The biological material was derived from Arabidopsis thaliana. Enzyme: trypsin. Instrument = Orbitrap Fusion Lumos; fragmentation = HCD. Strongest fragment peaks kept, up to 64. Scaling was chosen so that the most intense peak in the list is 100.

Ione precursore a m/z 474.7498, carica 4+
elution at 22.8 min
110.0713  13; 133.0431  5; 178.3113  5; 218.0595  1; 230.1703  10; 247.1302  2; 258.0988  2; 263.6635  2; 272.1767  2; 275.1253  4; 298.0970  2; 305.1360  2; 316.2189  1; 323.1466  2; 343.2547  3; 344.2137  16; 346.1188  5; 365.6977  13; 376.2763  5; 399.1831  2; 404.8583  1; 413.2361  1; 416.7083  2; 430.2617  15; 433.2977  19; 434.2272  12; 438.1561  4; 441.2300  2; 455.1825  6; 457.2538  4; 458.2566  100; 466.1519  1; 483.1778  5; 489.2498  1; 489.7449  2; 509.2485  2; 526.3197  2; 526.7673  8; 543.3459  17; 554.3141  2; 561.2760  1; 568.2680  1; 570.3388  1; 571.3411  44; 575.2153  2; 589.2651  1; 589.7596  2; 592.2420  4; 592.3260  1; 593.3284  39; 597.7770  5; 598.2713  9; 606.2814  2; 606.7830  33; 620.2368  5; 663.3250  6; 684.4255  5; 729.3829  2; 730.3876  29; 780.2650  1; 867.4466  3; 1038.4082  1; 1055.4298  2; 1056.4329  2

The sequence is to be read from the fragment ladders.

Precursor: m/z 474.7498; charge: 4+; neutral mass: 1894.970 Da.

Series: y; read from: C-terminus; start: water plus a proton (19.018):
y1 376.2763: +357.2585 = K(+229.16)
y2 433.2977: +57.0214 = G
y3 593.3284: +160.0307 = C(+57.02)
y4 730.3876: +137.0592 = H
y5 867.4466: +137.0590 = H
Going from the last y ion to the whole peptide (MH+): 1028.53 = a gap of unknown composition

b ions in order from the N-terminus, measured from a proton (1.007):
b1 344.2137: +343.2064 = N with the terminal +229.16
b2 458.2566: +114.0429 = N
b3 571.3411: +113.0845 = L/I
b4 684.4255: +113.0844 = L/I

From b 684.4255, y 867.4466 and the neutral mass: 345.11 = a gap of unknown composition

What the steps support is (tmt)-NNLL<gap 345.11>HHC(cam)GK(tmt); they leave the rest open. L = Leu or Ile.

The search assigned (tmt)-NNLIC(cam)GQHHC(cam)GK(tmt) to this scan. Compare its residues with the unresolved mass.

- C(cam)GQ: calculated 345.111, observed 345.11
The whole peptide comes to 1894.966 Da, against 1894.970 measured.

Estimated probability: 0.99
Ion assignments:
376.2763 y1
433.2977 y2
593.3284 y3
730.3876 y4
365.6977 y4 2+
867.4466 y5
434.2272 y5 2+
526.7673 y7 2+
606.7830 y8 2+
404.8583 y8 3+
663.3250 y9 2+
344.2137 b1
458.2566 b2
571.3411 b3
684.4255 b4
489.7449 y6-NH3 2+
598.2713 y8-NH3 2+
441.2300 b2-NH3
554.3141 b3-NH3
316.2189 a1
430.2617 a2
543.3459 a3
218.0595 int(C(cam)G)
247.1302 int(HH-CO)
275.1253 int(HH)
298.0970 int(HC(cam))
323.1466 int(GQH)
346.1188 int(C(cam)GQ)
483.1778 int(C(cam)GQH)
110.0713 immonium H
133.0431 immonium C(cam)
230.1703 tag ion